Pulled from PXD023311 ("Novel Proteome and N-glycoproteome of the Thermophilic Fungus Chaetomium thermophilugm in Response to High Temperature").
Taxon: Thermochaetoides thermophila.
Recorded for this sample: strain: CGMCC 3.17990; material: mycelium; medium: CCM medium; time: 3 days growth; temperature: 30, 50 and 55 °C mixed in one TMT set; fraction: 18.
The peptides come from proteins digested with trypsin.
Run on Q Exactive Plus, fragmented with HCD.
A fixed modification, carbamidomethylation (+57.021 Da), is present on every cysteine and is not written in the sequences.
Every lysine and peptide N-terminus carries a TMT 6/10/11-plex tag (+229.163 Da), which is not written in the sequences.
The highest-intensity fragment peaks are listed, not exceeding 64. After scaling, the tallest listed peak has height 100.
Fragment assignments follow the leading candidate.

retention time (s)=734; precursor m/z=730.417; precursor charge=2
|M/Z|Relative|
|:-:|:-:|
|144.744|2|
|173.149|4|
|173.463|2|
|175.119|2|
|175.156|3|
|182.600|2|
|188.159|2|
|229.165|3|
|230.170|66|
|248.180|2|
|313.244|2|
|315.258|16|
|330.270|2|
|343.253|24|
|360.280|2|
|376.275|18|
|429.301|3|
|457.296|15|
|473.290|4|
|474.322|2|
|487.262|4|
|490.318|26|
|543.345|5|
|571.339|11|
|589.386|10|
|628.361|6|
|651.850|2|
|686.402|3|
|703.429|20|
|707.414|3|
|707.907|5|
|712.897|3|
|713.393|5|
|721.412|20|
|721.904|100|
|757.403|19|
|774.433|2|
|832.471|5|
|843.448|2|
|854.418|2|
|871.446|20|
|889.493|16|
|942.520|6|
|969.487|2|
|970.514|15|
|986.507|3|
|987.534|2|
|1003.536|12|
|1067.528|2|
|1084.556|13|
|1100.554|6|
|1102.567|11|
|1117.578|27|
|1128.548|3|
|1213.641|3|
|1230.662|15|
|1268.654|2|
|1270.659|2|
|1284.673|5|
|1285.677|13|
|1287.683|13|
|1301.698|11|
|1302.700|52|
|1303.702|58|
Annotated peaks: 721.904 [precursor-NH3++] | 230.170 [whole tag] | 1117.578 [y8] | 490.318 [y2] | 343.253 [b1] | 721.412 [precursor-H2O++] | 871.446 [b6] | 703.429 [y4] | 757.403 [b5] | 376.275 [y1] | 889.493 [y6] | 315.258 [a1] | 970.514 [b7] | 457.296 [b2] | 1084.556 [b8] | 1003.536 [y7] | 571.339 [b3] | 589.386 [y3] | 628.361 [b4] | 1100.554 [y8-NH3] | 942.520 [a7] | 832.471 [y5] | 543.345 [a3] | 473.290 [y2-NH3] | 986.507 [y7-NH3] | 686.402 [y4-NH3] | 429.301 [a2] | 843.448 [a6] | 854.418 [b6-NH3] | 1067.528 [b8-NH3]
Candidate peptides:
* LNNGENVNK: 99%
Calculated monoisotopic mass: 1458.8196 Da; Cleavages seen: 8 of 8; From protein: SH3b domain-containing protein (CTHT_0004310, G0RZV2); Residues the ladder does not order: none